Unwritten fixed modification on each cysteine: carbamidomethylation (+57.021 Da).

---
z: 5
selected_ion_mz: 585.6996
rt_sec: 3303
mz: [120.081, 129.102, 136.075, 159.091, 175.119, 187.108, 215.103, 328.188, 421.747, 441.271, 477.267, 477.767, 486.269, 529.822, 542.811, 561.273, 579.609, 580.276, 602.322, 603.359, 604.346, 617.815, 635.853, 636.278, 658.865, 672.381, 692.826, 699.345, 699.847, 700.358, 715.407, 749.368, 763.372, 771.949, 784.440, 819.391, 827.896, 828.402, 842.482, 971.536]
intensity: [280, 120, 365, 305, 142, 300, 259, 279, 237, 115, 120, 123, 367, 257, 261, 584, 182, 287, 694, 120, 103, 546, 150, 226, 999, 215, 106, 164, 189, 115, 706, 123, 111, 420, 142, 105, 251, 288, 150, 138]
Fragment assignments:
136.08: imm Y
159.09: imm W
175.12: y1
421.75: y8++
477.27: y9-H2O++
477.77: y9-H2O++ 13C
486.27: y9++
542.81: y10++
561.27: b10++
617.82: b11++
635.85: y11++
672.38: y6
699.35: b12++
699.85: b12++ 13C
763.37: b13++
819.39: b14-NH3++
827.90: b14++
828.40: b14++ 13C
842.48: y8
971.54: y9
Hits:
* RPESSAHVQELYQEWLEGINSPKAR, 90%
PTMs: none
Elemental formula: C128H198N38O41
Error: +1.3 ppm
Bond coverage: 10 of 24
Protein's organism: Homo sapiens
Measured neutral mass: 2923.462 Da

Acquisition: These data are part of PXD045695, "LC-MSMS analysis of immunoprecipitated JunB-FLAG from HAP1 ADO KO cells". The sample analysed here came from Homo sapiens. Sample details: strain: HAP1; material: cells; genotype: ADO knockout, transfected with JUNB-FLAG plasmid; health: chronic myelogenous leukemia derived cell line; treatment: non-targeting control siRNA; dose: 25 nM siRNA; medium: IMDM; extract: JUNB-FLAG immunoprecipitation (Flag-Trap), Arg-C digest. Run on Orbitrap Eclipse, fragmented with HCD.